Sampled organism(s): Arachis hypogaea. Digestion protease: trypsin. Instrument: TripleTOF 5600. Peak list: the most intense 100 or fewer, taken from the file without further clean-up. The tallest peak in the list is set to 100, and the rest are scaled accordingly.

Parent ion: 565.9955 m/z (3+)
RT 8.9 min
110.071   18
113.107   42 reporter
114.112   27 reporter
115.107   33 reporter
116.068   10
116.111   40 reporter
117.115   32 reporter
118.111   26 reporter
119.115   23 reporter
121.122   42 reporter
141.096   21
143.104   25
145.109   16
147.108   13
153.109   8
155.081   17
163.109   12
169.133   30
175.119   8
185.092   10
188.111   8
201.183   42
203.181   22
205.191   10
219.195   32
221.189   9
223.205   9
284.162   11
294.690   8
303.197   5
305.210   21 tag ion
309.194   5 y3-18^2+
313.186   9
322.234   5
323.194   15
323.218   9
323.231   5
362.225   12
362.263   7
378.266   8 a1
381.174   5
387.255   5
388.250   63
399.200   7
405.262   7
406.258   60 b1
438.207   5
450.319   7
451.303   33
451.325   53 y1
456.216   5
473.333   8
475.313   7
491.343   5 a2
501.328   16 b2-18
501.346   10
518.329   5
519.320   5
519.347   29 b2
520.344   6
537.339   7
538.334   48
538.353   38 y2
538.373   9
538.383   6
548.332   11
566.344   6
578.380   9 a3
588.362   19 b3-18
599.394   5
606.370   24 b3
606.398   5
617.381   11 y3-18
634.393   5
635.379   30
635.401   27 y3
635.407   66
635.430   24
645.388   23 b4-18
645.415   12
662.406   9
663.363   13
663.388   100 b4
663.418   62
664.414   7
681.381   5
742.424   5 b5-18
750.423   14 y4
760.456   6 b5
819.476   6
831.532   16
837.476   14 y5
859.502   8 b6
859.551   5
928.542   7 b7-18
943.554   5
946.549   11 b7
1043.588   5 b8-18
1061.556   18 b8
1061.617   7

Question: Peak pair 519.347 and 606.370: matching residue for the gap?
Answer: The gap equals 87.023 and corresponds to serine (S), which has a residue mass of 87.032.

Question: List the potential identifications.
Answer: [+304.2054]-TISGPVSDPSK[+304.2054]
How sure: strong, 95%
Next best: none

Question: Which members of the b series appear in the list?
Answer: b1, b2, b3, b4, b5, b6, b7 and b8.